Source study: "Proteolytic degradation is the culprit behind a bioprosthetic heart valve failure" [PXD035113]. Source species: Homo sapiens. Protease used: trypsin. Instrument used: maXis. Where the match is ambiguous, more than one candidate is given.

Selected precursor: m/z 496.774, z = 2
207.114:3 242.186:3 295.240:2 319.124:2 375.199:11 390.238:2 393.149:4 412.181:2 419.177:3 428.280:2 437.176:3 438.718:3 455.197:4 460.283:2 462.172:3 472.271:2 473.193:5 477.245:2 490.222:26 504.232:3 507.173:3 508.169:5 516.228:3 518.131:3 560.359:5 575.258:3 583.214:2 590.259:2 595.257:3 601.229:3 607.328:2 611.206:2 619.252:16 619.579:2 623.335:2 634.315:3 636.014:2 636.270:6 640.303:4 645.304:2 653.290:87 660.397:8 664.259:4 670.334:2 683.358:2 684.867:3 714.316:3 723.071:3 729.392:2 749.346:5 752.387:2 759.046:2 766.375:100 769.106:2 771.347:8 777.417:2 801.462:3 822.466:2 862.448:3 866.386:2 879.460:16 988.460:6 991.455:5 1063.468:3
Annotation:
y3: 375.199
internal LIY: 390.238
y4: 490.222
y5: 653.290
y6-NH3: 749.346
y6: 766.375
y7: 879.460
First choice: LLIYDNNK
Confidence: firm
Other possibilities: none close
PTMs: none
Calculated mass: 991.5338 Da
Cleavages seen: 5 of 7
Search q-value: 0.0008
From protein: Immunoglobulin lambda variable 1-51 (IGLV1-51, P01701)
Position in protein: 66-73
Organism: Homo sapiens
Neutral mass: 991.533 Da